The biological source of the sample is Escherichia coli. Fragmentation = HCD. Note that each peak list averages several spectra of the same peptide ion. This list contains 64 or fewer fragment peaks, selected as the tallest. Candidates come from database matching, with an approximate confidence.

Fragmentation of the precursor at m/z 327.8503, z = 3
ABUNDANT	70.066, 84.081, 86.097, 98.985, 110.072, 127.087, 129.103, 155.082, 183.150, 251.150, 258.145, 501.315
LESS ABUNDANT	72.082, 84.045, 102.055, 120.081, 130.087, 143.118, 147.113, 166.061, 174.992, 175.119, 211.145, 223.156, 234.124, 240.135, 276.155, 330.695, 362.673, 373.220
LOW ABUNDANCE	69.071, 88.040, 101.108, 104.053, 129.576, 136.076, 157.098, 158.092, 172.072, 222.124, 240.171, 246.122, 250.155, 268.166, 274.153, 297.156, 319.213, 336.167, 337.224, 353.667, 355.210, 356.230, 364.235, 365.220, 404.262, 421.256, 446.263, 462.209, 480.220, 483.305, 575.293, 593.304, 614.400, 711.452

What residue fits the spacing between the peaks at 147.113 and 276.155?
Difference 129.042, in line with glutamate (E) (residue mass 129.043).

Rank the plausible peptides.
LHIGN(deam)GLEK
Reliability: 99%

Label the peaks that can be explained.
84.045 → imm E-H2O
84.081 → imm K-NH3
86.097 → imm L/I
101.108 → imm K
102.055 → imm E
110.072 → imm H
129.103 → y1-H2O
129.576 → y2-H2O(2+)
130.087 → y1-NH3
147.113 → y1
223.156 → a2
251.150 → b2
258.145 → y2-H2O
276.155 → y2
297.156 → b6(2+)
364.235 → b3
421.256 → b4
446.263 → y4
575.293 → b6-H2O
593.304 → b6

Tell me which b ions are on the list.
b2, b3, b4 and b6.

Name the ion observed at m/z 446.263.
m/z 446.263 represents y4, namely the last 4 residues (GLEK), charge 1+.

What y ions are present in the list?
y1, y2 and y4.